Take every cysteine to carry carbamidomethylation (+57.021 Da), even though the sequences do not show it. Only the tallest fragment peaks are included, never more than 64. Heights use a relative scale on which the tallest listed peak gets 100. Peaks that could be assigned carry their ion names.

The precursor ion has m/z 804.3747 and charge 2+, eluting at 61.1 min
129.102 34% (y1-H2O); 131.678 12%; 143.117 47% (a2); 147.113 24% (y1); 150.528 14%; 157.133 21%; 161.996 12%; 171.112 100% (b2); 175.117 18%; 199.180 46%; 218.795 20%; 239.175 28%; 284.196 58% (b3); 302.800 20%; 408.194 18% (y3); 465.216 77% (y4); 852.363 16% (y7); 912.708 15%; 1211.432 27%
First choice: VALIDEDNCIGCTK
Estimated probability: 90%
Could also be: nothing close
Modifications: only the fixed ones
Molecular formula: C65H110N18O25S2
Matched intensity: 62%
Backbone bonds with an ion: 6 of 13
Protein: Ion-translocating oxidoreductase complex subunit B (rnfB, B4EVZ6)
Location: 109-122
Observed mass: 1606.735 Da
Order not shown by the fragments: V1-A2, I4-D7, N8-I10, C12-T13

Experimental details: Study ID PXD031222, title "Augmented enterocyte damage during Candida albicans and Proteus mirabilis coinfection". Species listed for the study: Candida albicans and Proteus mirabilis HI4320. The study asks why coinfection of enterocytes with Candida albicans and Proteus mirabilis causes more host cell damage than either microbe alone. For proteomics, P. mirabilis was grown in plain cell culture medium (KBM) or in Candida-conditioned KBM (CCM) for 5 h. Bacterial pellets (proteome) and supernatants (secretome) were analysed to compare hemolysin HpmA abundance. Sample details: strain: HI4320; medium: KBM cell culture medium; treatment: none (unconditioned medium); time: 5 h. Protease used: trypsin. Instrument of acquisition: Q Exactive HF.